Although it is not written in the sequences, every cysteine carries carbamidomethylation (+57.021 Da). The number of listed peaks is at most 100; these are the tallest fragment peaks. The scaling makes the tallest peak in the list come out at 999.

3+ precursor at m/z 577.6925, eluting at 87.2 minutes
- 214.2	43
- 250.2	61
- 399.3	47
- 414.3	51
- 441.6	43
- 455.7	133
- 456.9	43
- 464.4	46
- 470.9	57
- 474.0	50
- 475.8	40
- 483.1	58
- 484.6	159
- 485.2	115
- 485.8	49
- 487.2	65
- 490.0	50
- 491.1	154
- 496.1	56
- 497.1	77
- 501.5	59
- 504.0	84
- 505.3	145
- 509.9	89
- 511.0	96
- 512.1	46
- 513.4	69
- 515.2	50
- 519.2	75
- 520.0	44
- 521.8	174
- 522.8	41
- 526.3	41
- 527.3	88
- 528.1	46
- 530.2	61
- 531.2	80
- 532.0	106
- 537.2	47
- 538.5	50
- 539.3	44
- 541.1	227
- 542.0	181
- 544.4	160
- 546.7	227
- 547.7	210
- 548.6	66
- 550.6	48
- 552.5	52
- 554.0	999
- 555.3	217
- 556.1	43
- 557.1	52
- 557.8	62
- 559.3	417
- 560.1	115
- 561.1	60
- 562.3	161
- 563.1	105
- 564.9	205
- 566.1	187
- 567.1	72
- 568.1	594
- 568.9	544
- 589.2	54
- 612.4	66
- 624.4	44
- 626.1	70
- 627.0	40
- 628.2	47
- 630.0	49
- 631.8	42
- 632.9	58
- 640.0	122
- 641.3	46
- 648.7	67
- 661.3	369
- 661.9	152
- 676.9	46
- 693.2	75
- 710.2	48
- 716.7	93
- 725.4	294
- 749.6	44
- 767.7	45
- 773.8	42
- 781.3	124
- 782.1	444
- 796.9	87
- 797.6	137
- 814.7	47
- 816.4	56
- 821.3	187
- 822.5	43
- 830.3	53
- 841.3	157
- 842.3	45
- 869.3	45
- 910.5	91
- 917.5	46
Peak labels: y2 250.2, y8++ 455.7, y14+++ 521.8, y15+++ 554.0, b6-H2O 562.3, y5 612.4, y12++ 661.3, y13++ 725.4, y14++ 782.1, y7 797.6, y8 910.5
Suggested sequence: APLQGILQLGQDLK(+6)PK(+6) (confidence 99%)
Mods: a heavy SILAC label on K14 and a heavy SILAC label on K16
Theoretical neutral mass: 1730.0493 Da
Intensity explained: 26%
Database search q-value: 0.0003
Protein: Huntingtin-interacting protein 1-related protein (Hip1r, Q9JKY5)
Taxon: Mus musculus
Measured neutral mass: 1730.056 Da

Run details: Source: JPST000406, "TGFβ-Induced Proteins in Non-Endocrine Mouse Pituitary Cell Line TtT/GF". The sample originates from Mus musculus. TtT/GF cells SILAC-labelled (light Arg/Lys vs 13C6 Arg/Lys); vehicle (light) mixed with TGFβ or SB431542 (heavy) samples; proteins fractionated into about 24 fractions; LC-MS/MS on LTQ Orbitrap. Digestion of the proteins employed trypsin. MS/MS acquired on LTQ Orbitrap. MS2 resolution: low (0.5 m/z tolerance).